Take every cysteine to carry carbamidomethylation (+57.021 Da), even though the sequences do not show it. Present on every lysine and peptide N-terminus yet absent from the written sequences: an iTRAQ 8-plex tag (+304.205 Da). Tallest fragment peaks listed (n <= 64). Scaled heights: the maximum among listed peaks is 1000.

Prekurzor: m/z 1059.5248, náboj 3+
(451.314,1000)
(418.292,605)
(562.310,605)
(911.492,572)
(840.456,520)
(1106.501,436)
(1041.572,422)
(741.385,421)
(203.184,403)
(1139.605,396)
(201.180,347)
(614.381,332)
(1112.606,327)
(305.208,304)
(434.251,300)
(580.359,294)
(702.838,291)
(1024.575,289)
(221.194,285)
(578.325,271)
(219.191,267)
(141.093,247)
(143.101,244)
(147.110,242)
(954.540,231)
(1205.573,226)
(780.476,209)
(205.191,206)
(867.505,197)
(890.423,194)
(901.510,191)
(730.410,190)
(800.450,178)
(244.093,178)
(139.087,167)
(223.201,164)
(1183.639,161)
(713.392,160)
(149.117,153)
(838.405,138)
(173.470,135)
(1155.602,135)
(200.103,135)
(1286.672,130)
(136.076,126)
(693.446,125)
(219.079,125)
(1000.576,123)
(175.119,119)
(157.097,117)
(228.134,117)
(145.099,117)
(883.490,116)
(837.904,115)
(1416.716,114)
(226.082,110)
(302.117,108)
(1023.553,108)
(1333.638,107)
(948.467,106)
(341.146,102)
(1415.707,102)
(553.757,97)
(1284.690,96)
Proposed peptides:
  LCYVALDFENEM[+15.9949]SMAAASSSVEK, about even, 55%
  LCYVALDFENEMSM[+15.9949]AAASSSVEK, less likely, 30%
Too few site-determining ions to place the modification firmly.
Precursor neutral mass: 3175.553 Da
Interpreted peaks, assuming the first:
451.314 y1
580.359 y2
418.292 b1
578.325 b2
741.385 b3
840.456 b4
911.492 b5
1024.575 b6
1139.605 b7
1286.672 b8
1415.707 b9
713.392 a3
136.076 Y immonium
1416.716 b9 13C

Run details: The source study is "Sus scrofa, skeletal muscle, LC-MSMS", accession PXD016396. The sample analysed here came from Sus scrofa domesticus. Sample conditions: run type: fraction series; strain: Duroc x Landrace x Large White crossbred; material: longissimus dorsi skeletal muscle; multiplexed diets: control (1.31% lysine), lysine deficiency (0.83% lysine), lysine rescue, pooled reference; fraction: 14. Digestion of the proteins employed trypsin. Run on Orbitrap Fusion, fragmented with HCD.